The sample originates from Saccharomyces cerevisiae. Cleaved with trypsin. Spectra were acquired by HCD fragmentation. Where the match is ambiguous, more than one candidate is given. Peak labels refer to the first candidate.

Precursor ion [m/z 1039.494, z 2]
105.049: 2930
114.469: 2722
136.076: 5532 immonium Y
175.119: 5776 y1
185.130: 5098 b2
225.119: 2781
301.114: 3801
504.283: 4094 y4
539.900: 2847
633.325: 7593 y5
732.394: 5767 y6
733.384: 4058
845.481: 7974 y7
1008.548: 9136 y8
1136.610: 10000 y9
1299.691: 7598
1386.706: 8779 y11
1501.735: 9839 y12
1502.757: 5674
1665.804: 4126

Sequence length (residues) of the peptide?
17 residues in total.

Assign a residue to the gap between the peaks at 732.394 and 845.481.
A difference of 113.087 is observed; it matches leucine or isoleucine (L/I), residue mass 113.084.

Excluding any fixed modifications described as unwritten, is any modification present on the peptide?
None to report.

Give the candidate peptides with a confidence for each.
* IANDYDSYQYLVESIER	confident